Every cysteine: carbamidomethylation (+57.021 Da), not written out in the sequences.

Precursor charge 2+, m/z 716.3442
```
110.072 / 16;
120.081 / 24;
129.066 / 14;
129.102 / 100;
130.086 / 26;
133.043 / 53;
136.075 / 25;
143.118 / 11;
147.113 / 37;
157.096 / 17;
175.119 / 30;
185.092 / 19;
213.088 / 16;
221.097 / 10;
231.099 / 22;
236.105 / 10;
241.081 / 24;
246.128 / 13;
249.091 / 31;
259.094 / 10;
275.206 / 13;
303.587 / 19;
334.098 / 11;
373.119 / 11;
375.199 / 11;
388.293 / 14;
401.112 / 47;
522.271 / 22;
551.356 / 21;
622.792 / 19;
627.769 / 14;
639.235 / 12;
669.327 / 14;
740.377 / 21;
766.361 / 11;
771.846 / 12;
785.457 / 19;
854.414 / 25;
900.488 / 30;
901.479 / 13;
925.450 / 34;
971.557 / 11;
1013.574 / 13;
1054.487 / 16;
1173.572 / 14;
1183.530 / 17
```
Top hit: EECLDSFYLKK (0.99)
Modified residues: only the fixed ones | Intensity explained: 49% | Bonds covered: 8 of 10 | Protein: Histidine kinase/HSP90-like ATPase domain-containing protein (H312_01324, A0A059F2Q7) | Species: Anncaliia algerae | Precursor neutral mass: 1430.674 Da | Residues the ladder does not order: S6-F7
Peak labels:
```
110.072 / 16 <n/a>;
120.081 / 24 <immonium F>;
129.066 / 14 <n/a>;
129.102 / 100 <y1-H2O>;
130.086 / 26 <y1-NH3>;
133.043 / 53 <immonium C(cam)>;
136.075 / 25 <immonium Y>;
143.118 / 11 <n/a>;
147.113 / 37 <y1>;
157.096 / 17 <n/a>;
175.119 / 30 <n/a>;
185.092 / 19 <n/a>;
213.088 / 16 <n/a>;
221.097 / 10 <n/a>;
231.099 / 22 <a2>;
236.105 / 10 <n/a>;
241.081 / 24 <b2-H2O>;
246.128 / 13 <n/a>;
249.091 / 31 <n/a>;
259.094 / 10 <b2>;
275.206 / 13 <y2>;
303.587 / 19 <n/a>;
334.098 / 11 <n/a>;
373.119 / 11 <n/a>;
375.199 / 11 <n/a>;
388.293 / 14 <y3>;
401.112 / 47 <b3-H2O>;
522.271 / 22 <n/a>;
551.356 / 21 <y4>;
622.792 / 19 <n/a>;
627.769 / 14 <n/a>;
639.235 / 12 <n/a>;
669.327 / 14 <n/a>;
740.377 / 21 <n/a>;
766.361 / 11 <n/a>;
771.846 / 12 <n/a>;
785.457 / 19 <y6>;
854.414 / 25 <n/a>;
900.488 / 30 <y7>;
901.479 / 13 <n/a>;
925.450 / 34 <n/a>;
971.557 / 11 <n/a>;
1013.574 / 13 <y8>;
1054.487 / 16 <n/a>;
1173.572 / 14 <n/a>;
1183.530 / 17 <n/a>
```

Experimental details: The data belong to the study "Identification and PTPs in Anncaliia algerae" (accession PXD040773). The sample comes from Anncaliia algerae. Sample conditions: material: purified polar tubes from germinated spores; extract: total extract: 2.5% SDS with 100 mM DTT. The protein sample was treated with trypsin for digestion. Mass spectrometer Q Exactive HF, fragmentation HCD.